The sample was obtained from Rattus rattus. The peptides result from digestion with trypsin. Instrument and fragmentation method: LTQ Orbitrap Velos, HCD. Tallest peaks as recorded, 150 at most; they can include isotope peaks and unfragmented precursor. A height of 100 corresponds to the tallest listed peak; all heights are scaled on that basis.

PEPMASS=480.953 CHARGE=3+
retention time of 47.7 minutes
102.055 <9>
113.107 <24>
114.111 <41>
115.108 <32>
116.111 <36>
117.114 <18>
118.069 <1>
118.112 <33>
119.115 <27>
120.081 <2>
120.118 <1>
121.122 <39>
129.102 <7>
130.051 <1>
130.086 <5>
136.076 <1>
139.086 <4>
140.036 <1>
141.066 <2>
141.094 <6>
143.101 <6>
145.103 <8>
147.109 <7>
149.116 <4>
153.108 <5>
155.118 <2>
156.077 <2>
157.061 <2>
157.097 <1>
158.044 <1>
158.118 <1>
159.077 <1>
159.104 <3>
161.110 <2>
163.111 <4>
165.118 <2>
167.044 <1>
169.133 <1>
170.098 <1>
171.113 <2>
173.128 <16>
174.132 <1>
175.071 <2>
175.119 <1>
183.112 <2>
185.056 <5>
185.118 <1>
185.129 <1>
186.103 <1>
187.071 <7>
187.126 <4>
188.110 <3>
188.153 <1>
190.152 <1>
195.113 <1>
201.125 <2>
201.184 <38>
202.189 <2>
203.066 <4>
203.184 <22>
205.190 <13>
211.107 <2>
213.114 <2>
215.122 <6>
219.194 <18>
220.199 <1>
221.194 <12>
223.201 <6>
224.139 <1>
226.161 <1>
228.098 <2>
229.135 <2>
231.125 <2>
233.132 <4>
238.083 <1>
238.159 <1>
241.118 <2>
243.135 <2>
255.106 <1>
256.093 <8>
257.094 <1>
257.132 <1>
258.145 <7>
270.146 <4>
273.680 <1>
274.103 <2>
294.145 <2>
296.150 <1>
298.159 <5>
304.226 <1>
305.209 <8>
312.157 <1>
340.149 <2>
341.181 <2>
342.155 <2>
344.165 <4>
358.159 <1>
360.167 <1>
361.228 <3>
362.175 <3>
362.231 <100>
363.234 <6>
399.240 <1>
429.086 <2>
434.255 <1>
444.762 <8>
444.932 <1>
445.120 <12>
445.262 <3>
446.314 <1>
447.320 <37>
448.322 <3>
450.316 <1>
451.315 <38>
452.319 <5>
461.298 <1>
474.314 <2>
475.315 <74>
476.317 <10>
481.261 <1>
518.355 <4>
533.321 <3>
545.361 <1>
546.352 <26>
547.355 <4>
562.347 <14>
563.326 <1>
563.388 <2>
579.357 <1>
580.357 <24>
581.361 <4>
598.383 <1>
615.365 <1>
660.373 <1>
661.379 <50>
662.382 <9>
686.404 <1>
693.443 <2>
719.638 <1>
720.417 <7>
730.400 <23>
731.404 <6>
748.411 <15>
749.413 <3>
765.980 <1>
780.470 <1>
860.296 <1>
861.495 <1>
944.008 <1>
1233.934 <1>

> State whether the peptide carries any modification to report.
Yes, it is modified: an iTRAQ 8-plex tag on the N-terminus and an iTRAQ 8-plex tag on K8.

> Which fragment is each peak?
451.315  y1 +K[iTRAQ8plex]
226.161  y1 2+
580.357  y2 +E
693.443  y3 +L
780.470  y4 +S
362.231  b1 +[iTRAQ8plex]-G
475.315  b2 +I
546.352  b3 +A
661.379  b4 +D
748.411  b5 +S
861.495  b6 +L
562.347  y2-H2O
563.326  y2-NH3
730.400  b5-H2O
447.320  a2
518.355  a3
720.417  a5
159.077  internal AD-CO
173.128  internal SL-CO
175.071  internal DS-CO
183.112  internal SL-H2O
185.056  internal DS-H2O
185.129  internal IA
187.071  internal AD
201.125  internal SL
203.066  internal DS
243.135  internal LE
256.093  internal ADS-H2O
274.103  internal ADS
102.055  imm E
305.209  whole tag
113.107  reporter ion
114.111  reporter ion
115.108  reporter ion
116.111  reporter ion
117.114  reporter ion
118.112  reporter ion
119.115  reporter ion
120.118  reporter ion
121.122  reporter ion
174.132  internal SL-CO iso1
257.094  internal ADS-H2O iso1
363.234  b1 iso1
448.322  a2 iso1
452.319  y1 iso1
476.317  b2 iso1
547.355  b3 iso1
581.361  y2 iso1
662.382  b4 iso1
731.404  b5-H2O iso1
749.413  b5 iso1

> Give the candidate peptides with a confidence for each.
{"[iTRAQ8plex]-GIADSLEK[iTRAQ8plex]": "99%"}

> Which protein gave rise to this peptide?
Spectrin repeat containing nuclear envelope protein 1 (Syne1, A0ABK0LEP2, Rattus norvegicus), residues 7684 to 7691 (not unique: other genes encoding it, 1).

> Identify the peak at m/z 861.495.
At m/z 861.495 the ion is b6, which denotes the first 6 residues (GIADSL), charge 1+.

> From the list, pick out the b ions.
b1, b2, b3, b4, b5 and b6.